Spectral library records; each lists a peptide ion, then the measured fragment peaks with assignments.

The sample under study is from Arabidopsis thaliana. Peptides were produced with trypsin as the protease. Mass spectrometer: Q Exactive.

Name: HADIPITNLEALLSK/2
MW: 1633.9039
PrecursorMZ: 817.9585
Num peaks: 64
147.113 3 y1
171.149 3
181.108 10 a2
187.144 4 internal IT-CO
199.144 5
209.103 28 b2
215.138 3 internal IT
234.145 10 y2
246.144 3
306.119 13 b3-H2O
324.130 42 b3
347.229 6 y3
351.205 3
369.213 8
383.229 3
401.238 3
409.220 22 a4
416.755 3
419.204 3 b4-H2O
437.214 61 b4
460.312 5 y4
474.282 4
476.291 3
488.263 8 b9++
515.280 3
531.348 4 y5
539.317 3 internal PITNL
547.805 4
552.788 11 b10++
568.303 16
588.308 15 b11++
599.856 4 y11++
621.411 10
624.339 9
645.356 3
647.352 5 b6
668.357 5 internal PITNLE
674.855 10
683.862 5
718.887 6
739.397 5
752.904 3
773.462 3
797.912 8
808.956 21 parent-H2O++
854.427 8
862.443 5 b8
887.522 3 y8
901.495 5
907.150 5
912.457 22
925.463 6
975.526 5 b9
988.565 6 y9
1052.611 3
1104.561 3 b10
1135.602 46
1175.606 10 b11
1198.701 100 y11
1288.692 7 b12
1311.792 12 y12
1401.767 9 b13
1426.813 24 y13
1497.864 11 y14
Probability: 0.99